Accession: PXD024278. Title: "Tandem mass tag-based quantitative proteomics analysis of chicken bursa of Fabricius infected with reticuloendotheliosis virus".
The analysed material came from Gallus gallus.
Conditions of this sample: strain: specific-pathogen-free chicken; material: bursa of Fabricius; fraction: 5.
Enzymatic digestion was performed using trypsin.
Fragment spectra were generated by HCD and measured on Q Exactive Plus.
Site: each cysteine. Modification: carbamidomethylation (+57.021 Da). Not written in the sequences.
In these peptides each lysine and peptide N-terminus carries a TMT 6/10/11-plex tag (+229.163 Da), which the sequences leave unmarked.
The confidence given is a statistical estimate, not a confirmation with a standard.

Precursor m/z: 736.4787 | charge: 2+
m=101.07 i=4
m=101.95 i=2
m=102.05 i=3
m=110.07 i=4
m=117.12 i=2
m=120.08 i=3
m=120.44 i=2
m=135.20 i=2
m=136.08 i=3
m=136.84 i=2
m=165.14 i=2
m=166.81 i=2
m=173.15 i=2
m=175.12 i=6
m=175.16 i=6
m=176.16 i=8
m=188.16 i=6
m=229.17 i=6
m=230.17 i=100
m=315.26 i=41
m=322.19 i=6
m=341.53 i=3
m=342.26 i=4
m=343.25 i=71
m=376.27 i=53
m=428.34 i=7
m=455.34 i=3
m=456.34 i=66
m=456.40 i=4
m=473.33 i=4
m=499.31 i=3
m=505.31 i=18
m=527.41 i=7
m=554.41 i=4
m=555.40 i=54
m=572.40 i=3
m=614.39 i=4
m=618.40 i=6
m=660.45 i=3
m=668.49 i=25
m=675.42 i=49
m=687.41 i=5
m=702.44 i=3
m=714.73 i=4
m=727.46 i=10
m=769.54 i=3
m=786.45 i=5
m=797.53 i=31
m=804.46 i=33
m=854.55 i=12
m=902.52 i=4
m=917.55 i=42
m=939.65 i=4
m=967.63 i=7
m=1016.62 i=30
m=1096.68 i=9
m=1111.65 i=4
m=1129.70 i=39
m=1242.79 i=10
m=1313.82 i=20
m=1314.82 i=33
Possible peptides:
1. ILVLEGLEK 0.99
Modifications: only the fixed ones | Calculated mass: 1470.9427 Da | Error: +0.1 ppm | Explained intensity: 79% | Backbone bonds with an ion: 8 of 8 | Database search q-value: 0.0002 | Organism: Gallus gallus | Neutral mass: 1470.943 Da | Residues the ladder does not order: none
Peak labels: {"y1": 376.27, "y2": 505.31, "y3": 618.40, "y4": 675.42, "y5": 804.46, "y6": 917.55, "y7": 1016.62, "y8": 1129.70, "b1": 343.25, "b2": 456.34, "b3": 555.40, "b4": 668.49, "b5": 797.53, "b6": 854.55, "b7": 967.63, "b8": 1096.68, "y5-H2O": 786.45, "a1": 315.26, "a2": 428.34, "a3": 527.41, "precursor-H2O 2+": 727.46, "immonium E": 102.05, "whole tag": 230.17}